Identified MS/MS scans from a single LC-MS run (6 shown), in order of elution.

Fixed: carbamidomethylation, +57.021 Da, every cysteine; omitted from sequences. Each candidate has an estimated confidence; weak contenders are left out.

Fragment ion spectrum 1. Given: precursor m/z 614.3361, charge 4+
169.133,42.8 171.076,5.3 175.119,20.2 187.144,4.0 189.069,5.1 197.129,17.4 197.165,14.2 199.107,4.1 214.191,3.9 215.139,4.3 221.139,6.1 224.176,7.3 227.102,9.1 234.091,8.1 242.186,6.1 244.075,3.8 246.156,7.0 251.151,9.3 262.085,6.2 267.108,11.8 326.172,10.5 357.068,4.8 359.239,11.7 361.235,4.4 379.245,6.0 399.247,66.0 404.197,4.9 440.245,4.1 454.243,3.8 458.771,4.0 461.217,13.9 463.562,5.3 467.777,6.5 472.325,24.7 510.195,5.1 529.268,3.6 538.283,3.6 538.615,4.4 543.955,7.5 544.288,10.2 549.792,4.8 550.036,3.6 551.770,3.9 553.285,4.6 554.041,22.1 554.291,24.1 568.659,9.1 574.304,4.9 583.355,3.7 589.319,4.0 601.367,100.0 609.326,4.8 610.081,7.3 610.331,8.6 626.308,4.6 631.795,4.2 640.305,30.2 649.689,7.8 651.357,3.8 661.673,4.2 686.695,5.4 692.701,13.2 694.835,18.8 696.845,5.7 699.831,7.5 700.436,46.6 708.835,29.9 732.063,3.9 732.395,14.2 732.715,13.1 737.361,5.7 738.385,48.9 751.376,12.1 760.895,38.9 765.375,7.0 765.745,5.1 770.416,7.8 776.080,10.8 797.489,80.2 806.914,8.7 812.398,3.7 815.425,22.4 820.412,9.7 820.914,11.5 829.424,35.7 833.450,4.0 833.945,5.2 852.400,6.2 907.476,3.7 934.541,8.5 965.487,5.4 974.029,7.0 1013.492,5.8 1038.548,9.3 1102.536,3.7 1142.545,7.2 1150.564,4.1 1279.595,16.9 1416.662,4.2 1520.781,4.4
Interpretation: KIHENEKRLEAGDHPVELLAR (0.99)
Bond coverage: 14 of 20
Peak labels: internal PV-CO (169.133), y1 (175.119), internal PV (197.129), a2 (214.191), b2-H2O (224.176), b2 (242.186), y2 (246.156), internal IH (251.151), internal HE (267.108), internal PVE (326.172), y3 (359.239), b3-H2O (361.235), b3 (379.245), y7^2 (399.247), y8-H2O^2 (458.771), y8^2 (467.777), y4 (472.325), internal HENE (510.195), b14^3 (553.285), y19^4 (554.041), y19^4 13C (554.291), y15^3 (568.659), y5-H2O (583.355), y11^2 (589.319), y5 (601.367), p-NH3^4 (610.081), p-NH3^4 13C (610.331), y17^3 (649.689), b17^3 (661.673), y18^3 (692.701), y6 (700.436), y19^3 (738.385), b6 (751.376), b13^2 (760.895), y20^3 (776.080), y7 (797.489), b14-H2O^2 (820.412), b14-NH3^2 (820.914), b14^2 (829.424), y8 (934.541), y17^2 (974.029), y18^2 (1038.548), b13 (1520.781)

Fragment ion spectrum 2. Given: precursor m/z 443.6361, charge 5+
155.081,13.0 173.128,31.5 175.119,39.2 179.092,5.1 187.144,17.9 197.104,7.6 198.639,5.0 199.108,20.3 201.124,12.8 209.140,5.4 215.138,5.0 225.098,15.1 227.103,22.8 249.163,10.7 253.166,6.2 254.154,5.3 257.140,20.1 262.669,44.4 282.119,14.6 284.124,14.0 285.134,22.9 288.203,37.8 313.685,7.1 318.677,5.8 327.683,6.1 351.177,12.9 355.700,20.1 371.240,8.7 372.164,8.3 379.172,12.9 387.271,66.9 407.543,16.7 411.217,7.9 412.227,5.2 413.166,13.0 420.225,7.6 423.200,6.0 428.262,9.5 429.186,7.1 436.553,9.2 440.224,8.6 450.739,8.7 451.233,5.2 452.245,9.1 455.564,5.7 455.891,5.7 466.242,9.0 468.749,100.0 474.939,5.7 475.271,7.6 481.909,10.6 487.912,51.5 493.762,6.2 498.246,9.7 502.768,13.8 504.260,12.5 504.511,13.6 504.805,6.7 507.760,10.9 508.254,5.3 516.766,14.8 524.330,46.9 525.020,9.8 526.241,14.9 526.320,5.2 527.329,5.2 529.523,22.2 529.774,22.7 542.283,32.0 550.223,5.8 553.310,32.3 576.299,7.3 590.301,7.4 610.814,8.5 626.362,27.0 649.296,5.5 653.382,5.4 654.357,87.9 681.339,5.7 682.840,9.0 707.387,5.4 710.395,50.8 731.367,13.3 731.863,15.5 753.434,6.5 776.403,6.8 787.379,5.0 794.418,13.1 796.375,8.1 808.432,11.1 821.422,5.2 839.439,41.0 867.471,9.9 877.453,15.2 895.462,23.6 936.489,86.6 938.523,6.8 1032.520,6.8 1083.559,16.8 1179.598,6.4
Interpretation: VTLRGPEPGSHFPEGEHVIR (0.99)
Bond coverage: 14 of 19
Peak labels: internal GP (155.081), a2 (173.128), y1 (175.119), internal TL-CO (187.144), internal SH-CO (197.104), internal PE-CO (199.108), b2 (201.124), internal TL (215.138), internal SH (225.098), internal PE (227.103), y4-NH3^2 (254.154), internal HF-CO (257.140), y4^2 (262.669), internal GSH (282.119), internal GPE (284.124), internal HF (285.134), y2 (288.203), y5-NH3^2 (318.677), y6^2 (355.700), internal TLR (371.240), internal SHF (372.164), internal PGSH (379.172), y3 (387.271), y10^3 (407.543), y7-H2O^2 (411.217), internal PEGE (413.166), y7^2 (420.225), internal GEHV (423.200), internal TLRG (428.262), internal GSHF (429.186), y11^3 (436.553), p-NH3^5 (440.224), y12^3 (455.564), y8^2 (468.749), y13^3 (487.912), y4 (524.330), internal PGSHF (526.241), b5 (527.329), y9^2 (542.283), internal PEGEH (550.223), y10^2 (610.814), internal PEGEHV (649.296), y12^2 (682.840), y6 (710.395), y13^2 (731.367), y13^2 13C (731.863), y14-NH3^2 (787.379), y7-H2O (821.422), y7 (839.439), y8 (936.489), y9 (1083.559)

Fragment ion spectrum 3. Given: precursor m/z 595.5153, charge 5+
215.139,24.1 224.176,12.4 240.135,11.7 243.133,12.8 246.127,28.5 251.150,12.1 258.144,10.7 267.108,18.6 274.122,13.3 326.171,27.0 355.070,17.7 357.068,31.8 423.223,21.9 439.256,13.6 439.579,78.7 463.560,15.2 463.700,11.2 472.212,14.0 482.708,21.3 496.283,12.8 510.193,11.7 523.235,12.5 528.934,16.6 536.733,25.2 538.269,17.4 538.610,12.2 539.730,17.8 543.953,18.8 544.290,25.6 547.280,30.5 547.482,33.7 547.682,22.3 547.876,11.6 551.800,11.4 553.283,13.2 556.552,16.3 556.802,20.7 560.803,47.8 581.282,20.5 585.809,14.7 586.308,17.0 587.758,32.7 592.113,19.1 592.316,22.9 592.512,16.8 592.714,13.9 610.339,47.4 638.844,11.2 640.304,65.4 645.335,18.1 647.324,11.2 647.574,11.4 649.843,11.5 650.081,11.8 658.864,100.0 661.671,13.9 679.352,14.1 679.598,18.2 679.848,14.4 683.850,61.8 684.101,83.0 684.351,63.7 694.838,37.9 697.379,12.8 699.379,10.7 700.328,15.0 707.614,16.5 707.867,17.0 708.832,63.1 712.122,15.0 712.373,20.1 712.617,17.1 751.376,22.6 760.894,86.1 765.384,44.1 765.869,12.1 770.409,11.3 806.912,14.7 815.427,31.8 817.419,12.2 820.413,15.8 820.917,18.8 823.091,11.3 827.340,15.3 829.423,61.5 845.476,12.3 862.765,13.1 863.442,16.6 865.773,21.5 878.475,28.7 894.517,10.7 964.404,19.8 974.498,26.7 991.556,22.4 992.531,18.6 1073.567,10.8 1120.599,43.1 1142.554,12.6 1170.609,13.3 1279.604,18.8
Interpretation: KIHENEKRLEAGDHPVELLARDFEK (0.90)
Bond coverage: 11 of 24
Peak labels: b2-H2O (224.176), y2-H2O (258.144), internal PVE (326.171), y3 (423.223), internal PVEL (439.256), y11^3 (439.579), y8^2 (496.283), internal HENE (510.193), y23^5 (547.280), y23^5 13C (547.482), y23^5 13C2 (547.682), y9-H2O^2 (551.800), b14^3 (553.283), y9^2 (560.803), p-NH3^5 (592.113), p-NH3^5 13C (592.316), p-NH3^5 13C2 (592.512), p-NH3^5 13C3 (592.714), y10^2 (610.339), y11^2 (658.864), b17^3 (661.671), b6 (751.376), b13^2 (760.894), y6 (765.384), b14-H2O^2 (820.413), b14-NH3^2 (820.917), b14^2 (829.423), y22^3 (865.773), y7 (878.475), y8 (991.556), y9 (1120.599)

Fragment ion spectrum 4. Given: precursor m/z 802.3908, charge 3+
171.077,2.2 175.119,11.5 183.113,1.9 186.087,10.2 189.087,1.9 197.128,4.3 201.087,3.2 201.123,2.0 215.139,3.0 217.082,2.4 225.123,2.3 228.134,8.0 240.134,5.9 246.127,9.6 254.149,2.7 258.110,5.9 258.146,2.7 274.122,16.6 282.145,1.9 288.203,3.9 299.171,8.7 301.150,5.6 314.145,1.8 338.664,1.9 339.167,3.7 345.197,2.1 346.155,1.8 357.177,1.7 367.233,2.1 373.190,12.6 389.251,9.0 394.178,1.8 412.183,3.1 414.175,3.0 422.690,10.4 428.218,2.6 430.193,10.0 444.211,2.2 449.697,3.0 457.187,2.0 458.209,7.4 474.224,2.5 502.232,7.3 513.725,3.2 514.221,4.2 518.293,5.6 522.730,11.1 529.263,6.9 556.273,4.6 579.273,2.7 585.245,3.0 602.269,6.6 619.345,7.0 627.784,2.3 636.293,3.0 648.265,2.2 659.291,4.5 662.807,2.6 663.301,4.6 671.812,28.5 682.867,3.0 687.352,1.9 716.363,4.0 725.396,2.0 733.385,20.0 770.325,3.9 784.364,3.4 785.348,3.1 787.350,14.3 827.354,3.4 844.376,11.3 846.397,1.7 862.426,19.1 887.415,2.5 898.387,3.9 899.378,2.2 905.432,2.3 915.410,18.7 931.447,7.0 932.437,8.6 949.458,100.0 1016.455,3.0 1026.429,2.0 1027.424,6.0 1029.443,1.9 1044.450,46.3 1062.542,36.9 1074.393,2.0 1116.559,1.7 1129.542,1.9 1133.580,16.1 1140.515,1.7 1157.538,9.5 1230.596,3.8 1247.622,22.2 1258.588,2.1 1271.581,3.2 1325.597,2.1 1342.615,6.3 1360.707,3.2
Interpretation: KGCQQGQGAEINAISENTETLR picked at isotope +1 (0.90)
Bond coverage: 18 of 21
Peak labels: y1 (175.119), internal IS-H2O (183.113), internal QG (186.087), internal SE-CO (189.087), internal TL-H2O (197.128), internal AE (201.087), internal IS (201.123), internal TL (215.139), internal SE (217.082), internal IN (228.134), internal GAE (258.110), y2 (288.203), internal INA (299.171), internal QQG (314.145), internal EIN-H2O (339.167), b3 (346.155), internal EIN (357.177), y3 (389.251), b7^2 (394.178), b8-NH3^2 (414.175), b8^2 (422.690), internal ISEN (444.211), b9-NH3^2 (449.697), b4-NH3 (457.187), b9^2 (458.209), b10-H2O^2 (513.725), b10-NH3^2 (514.221), y4 (518.293), b10^2 (522.730), b11^2 (579.273), b5-NH3 (585.245), b5 (602.269), y5 (619.345), b12-NH3^2 (627.784), b12^2 (636.293), b6 (659.291), b13-H2O^2 (662.807), b13-NH3^2 (663.301), b13^2 (671.812), y6-NH3 (716.363), y6 (733.385), b7-NH3 (770.325), b7 (787.350), b8-NH3 (827.354), b8 (844.376), y7 (862.426), a9 (887.415), b9-NH3 (898.387), b9 (915.410), y8-H2O (931.447), y8-NH3 (932.437), y8 (949.458), a10 (1016.455), b10-NH3 (1027.424), b10 (1044.450), y9 (1062.542), y10-NH3 (1116.559), a11 (1129.542), y10 (1133.580), b11-NH3 (1140.515), b11 (1157.538), y11-NH3 (1230.596), y11 (1247.622), b12 (1271.581), b13-NH3 (1325.597), b13 (1342.615), y12 (1360.707)

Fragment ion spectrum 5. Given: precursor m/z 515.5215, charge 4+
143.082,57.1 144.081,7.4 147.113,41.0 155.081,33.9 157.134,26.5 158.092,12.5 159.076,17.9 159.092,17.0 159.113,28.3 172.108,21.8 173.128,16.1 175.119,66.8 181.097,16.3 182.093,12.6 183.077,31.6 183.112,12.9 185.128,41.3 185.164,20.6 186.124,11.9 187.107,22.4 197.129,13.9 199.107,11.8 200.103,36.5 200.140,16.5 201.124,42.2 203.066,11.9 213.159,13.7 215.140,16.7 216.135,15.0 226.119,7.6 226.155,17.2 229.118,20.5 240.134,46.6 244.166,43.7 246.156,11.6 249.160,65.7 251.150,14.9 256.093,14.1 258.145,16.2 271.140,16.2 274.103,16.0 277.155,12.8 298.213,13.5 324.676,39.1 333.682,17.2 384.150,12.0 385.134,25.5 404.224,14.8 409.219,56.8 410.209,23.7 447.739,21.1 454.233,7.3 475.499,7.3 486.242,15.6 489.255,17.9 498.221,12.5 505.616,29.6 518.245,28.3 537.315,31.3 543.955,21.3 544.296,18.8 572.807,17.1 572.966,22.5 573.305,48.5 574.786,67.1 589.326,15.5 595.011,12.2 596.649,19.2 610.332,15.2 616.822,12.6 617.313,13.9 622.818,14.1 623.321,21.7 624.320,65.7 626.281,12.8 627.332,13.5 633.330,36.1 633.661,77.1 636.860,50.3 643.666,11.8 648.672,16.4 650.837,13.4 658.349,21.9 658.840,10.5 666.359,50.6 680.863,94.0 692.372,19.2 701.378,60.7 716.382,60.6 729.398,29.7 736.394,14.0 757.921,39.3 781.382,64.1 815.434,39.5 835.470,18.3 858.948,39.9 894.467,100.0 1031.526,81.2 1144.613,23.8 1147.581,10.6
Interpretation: AAQASDLEKIHLDEKSFR picked at isotope +1 (0.90)
Bond coverage: 15 of 17
Peak labels: b2 (143.082), y1-NH3 (158.092), y1 (175.119), internal ASD-H2O (256.093), b3 (271.140), internal ASD (274.103), y5-H2O^2 (324.676), y5^2 (333.682), y3 (409.219), y7^2 (447.739), y12^3 (505.616), y4 (537.315), y13^3 (543.955), y9^2 (572.807), y14^3 (572.966), y14^3 13C (573.305), y15^3 (596.649), y10^2 (636.860), y5 (666.359), y11-H2O^2 (692.372), y11^2 (701.378), y12^2 (757.921), y6 (781.382), y13^2 (815.434), y14^2 (858.948), y7 (894.467), y8 (1031.526), y9 (1144.613), b11-NH3 (1147.581)

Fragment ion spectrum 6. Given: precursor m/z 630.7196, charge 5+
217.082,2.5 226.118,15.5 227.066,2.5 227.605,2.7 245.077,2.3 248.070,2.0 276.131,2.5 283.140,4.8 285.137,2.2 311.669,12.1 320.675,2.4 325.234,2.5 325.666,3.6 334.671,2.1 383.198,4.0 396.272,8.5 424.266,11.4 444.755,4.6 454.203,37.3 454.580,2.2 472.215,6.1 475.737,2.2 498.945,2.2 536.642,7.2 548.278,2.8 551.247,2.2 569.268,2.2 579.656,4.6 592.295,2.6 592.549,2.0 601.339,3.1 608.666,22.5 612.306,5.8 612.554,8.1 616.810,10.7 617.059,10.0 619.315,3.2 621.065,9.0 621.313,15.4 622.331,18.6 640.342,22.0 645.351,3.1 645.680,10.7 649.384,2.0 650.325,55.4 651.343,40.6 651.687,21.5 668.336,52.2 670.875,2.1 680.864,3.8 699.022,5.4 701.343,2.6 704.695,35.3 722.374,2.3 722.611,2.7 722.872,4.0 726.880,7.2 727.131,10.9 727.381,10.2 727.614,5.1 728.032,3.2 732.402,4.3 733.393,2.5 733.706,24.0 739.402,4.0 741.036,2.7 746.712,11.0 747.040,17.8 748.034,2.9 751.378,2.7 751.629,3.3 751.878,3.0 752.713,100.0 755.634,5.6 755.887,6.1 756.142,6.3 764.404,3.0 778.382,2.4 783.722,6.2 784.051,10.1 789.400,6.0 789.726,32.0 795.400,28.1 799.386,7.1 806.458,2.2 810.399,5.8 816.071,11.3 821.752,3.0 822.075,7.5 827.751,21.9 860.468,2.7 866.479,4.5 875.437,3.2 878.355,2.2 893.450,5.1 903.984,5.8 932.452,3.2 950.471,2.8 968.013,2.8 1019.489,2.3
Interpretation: EDARPVPQGSCQSELHRALERLAASQSR picked at isotope +1 (0.90)
Bond coverage: 17 of 27
Peak labels: a2 (217.082), internal PQ (226.118), b2-H2O (227.066), b4-H2O^2 (227.605), b2 (245.077), internal SC (248.070), b5-H2O^2 (276.131), internal PQG (283.140), b5^2 (285.137), b6-H2O^2 (325.666), b6^2 (334.671), b7^2 (383.198), internal ARPV (424.266), y8^2 (444.755), b4-H2O (454.203), b4 (472.215), b9^2 (475.737), y13^3 (498.945), y14^3 (536.642), y5 (548.278), b5 (569.268), y15^3 (579.656), y11^2 (601.339), y16^3 (608.666), y6 (619.315), a6 (640.342), b6-H2O (650.325), b6 (668.336), y12-NH3^2 (670.875), y18^3 (704.695), y7 (732.402), y19^3 (733.706), y13-NH3^2 (739.402), y20^3 (752.713), y21^3 (795.400), y22^3 (827.751), y15-NH3^2 (860.468), b8-H2O (875.437), b8 (893.450), y16-NH3^2 (903.984), b9-H2O (932.452), b9 (950.471), y17-NH3^2 (968.013), b10-H2O (1019.489)

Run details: Origin (species): Homo sapiens. Digestion of the proteins employed trypsin. The method of fragmentation was HCD.